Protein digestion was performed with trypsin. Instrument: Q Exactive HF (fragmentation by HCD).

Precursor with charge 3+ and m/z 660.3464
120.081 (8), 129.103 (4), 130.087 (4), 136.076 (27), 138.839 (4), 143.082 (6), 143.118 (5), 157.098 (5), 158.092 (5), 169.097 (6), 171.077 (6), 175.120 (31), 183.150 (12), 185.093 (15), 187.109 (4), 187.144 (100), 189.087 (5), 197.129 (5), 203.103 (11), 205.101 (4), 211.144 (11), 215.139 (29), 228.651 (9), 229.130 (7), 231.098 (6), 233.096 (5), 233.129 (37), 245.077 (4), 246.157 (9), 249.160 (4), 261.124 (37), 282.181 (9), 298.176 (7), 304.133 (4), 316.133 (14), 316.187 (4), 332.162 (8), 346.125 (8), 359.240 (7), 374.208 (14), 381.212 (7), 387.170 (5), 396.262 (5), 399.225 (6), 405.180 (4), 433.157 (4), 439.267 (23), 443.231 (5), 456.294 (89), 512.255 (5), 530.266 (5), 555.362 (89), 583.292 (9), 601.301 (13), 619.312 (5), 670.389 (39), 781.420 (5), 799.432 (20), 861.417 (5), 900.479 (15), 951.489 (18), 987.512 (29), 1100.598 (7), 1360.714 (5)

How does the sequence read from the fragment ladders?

The precursor, m/z 660.3464 with charge state 3+, has neutral mass 1978.017 Da.

From a start of water plus a proton (19.018), the y ions read from the C-terminal end:
y1 175.120: +156.102 = R
y2 246.157: +71.037 = A
y3 359.240: +113.083 = L/I
y4 456.294: +97.054 = P
y5 555.362: +99.068 = V
y6 670.389: +115.027 = D
y7 799.432: +129.043 = E
y8 900.479: +101.047 = T
y9 987.512: +87.033 = S
y10 1100.598: +113.086 = L/I
y12 1360.714: +260.116 = a gap that fits L/I + M(+15.99), or P + Y (order open)
Between the last y ion and the whole peptide (MH+): 618.31 = a stretch of undetermined residues

b ions in order from the N-terminus, measured from a proton (1.007):
b2 215.139: +214.132 = a gap that fits L/I + T (order open)
b3 316.187: +101.048 = T
b(n) 619.312: +303.125 = a gap that fits M(+15.99) + R (order open)

Together the steps give {214.132}T{303.125}{260.116}LSTEDVPLAR, with each open stretch written as its mass. Each L may be isoleucine.

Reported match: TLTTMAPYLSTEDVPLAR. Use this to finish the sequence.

TL accounts for the 214.132 gap (calc. 214.132).
TMA accounts for the 303.125 gap (calc. 303.125).
PY accounts for the 260.116 gap (calc. 260.116).
Whole peptide: calculated 1978.008 Da, measured 1978.017.

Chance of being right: 99%
Ions assigned:
m/z 175.120: y_1
m/z 246.157: y_2
m/z 359.240: y_3
m/z 456.294: y_4
m/z 228.651: y_4^2
m/z 555.362: y_5
m/z 670.389: y_6
m/z 799.432: y_7
m/z 900.479: y_8
m/z 987.512: y_9
m/z 1100.598: y_10
m/z 1360.714: y_12
m/z 215.139: b_2
m/z 316.187: b_3
m/z 619.312: b_6
m/z 158.092: y_1-17
m/z 229.130: y_2-17
m/z 439.267: y_4-17
m/z 781.420: y_7-18
m/z 197.129: b_2-18
m/z 298.176: b_3-18
m/z 399.225: b_4-18
m/z 530.266: b_5-18
m/z 601.301: b_6-18
m/z 861.417: b_8-18
m/z 187.144: a_2
m/z 169.097: internal-AP
m/z 171.077: internal-ST-18
m/z 183.150: internal-PL-28
m/z 185.093: internal-TT-18
m/z 189.087: internal-ST
m/z 203.103: internal-TT
m/z 205.101: internal-TM-28
m/z 211.144: internal-PL
m/z 231.098: internal-TE
m/z 233.096: internal-TM
m/z 233.129: internal-PY-28
m/z 245.077: internal-ED
m/z 261.124: internal-PY
m/z 282.181: internal-PLA
m/z 304.133: internal-TMA
m/z 332.162: internal-APY
m/z 346.125: internal-TED
m/z 374.208: internal-PYL
m/z 405.180: internal-TTMA
m/z 433.157: internal-STED
m/z 136.076: Imm-Y